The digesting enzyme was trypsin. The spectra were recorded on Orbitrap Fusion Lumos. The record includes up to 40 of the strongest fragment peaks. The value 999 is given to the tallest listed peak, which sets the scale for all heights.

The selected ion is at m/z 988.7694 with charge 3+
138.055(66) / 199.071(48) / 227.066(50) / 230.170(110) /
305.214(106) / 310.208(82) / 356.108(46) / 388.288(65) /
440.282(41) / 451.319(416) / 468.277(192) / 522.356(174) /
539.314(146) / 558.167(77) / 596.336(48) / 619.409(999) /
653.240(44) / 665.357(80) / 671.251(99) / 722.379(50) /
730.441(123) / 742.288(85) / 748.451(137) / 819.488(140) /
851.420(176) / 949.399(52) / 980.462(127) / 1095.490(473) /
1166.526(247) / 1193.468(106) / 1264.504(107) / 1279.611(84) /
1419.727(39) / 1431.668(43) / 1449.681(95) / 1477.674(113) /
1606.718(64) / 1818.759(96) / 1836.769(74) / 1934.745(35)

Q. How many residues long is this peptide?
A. 21 residues long.

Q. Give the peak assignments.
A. {"305.214": "cleaved tag", "310.208": "y3++", "440.282": "a1", "451.319": "y1", "468.277": "b1", "522.356": "y2", "539.314": "b2", "596.336": "b3", "619.409": "y3", "665.357": "b4-H3PO4", "722.379": "b5-H3PO4", "730.441": "y4-H2O", "748.451": "y4", "819.488": "y5", "851.420": "b6-H3PO4", "949.399": "b6", "980.462": "b7-H3PO4", "1095.490": "b8-H3PO4", "1166.526": "b9-H3PO4", "1193.468": "b8", "1264.504": "b9", "1279.611": "b10-H3PO4", "1934.745": "b15-H3PO4"}

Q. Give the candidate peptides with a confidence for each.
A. (tmtpro)-YAGS(ph)GEEDALS(ph)EEDDLAEPAK(tmtpro)
Confidence in the match: near certain, 99%

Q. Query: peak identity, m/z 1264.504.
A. That peak, m/z 1264.504, is b9: the first 9 residues (YAGSGEEDA), charge 1+.

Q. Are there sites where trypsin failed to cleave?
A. The peptide contains none.

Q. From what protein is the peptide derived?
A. Terminal uridylyltransferase 7 (Tut7, Q5BLK4), residues 881 to 901.

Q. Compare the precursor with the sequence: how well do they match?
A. The error is +0.1 ppm relative to the theoretical m/z of 988.7693.